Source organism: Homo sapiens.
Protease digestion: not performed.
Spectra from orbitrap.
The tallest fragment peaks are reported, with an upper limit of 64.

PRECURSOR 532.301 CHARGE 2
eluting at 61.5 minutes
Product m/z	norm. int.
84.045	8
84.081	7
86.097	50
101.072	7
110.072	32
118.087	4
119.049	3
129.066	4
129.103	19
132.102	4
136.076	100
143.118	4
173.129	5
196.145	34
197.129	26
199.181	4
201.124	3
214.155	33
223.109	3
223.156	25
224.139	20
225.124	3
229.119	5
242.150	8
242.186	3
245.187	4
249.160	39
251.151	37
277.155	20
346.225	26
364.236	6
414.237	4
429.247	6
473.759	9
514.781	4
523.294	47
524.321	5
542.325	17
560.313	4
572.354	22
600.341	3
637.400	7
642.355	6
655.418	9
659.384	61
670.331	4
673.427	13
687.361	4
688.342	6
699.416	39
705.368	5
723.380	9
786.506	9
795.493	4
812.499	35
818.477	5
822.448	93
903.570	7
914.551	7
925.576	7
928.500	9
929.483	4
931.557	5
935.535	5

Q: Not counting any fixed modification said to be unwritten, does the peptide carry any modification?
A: Nope.

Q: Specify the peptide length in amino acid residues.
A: Residues: 9.

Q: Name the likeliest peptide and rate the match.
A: QLYSGRLQV
Conf.: 99%

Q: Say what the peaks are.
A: 136.08 imm. Y, 822.45 y(7)+, 659.38 y(6)+, 86.10 imm. L/I, 523.29 p-H2O++, 214.16 a(2)+, 572.35 y(5)+, 224.14 b(2)-H2O+, 473.76 b(8)++, 928.50 b(8)-H2O+, 242.15 b(2)+, 84.05 imm. Q-NH3, 101.07 a(1)+, 688.34 b(6)-NH3+, 642.36 y(6)-NH3+, 935.54 y(8)+, 705.37 b(6)+, 229.12 y(2)-NH3+, 118.09 y(1)+, 687.36 b(6)-H2O+, 929.48 b(8)-NH3+, 225.12 b(2)-NH3+
Further peaks fit a co-eluting peptide: YLIKDGKLI/2 at m/z 531.83, with 132.10 y(1)+, 245.19 y(2)+, 277.16 b(2)+, 673.43 y(6)+, 786.51 y(7)+, 818.48 b(7)+, 931.56 b(8)+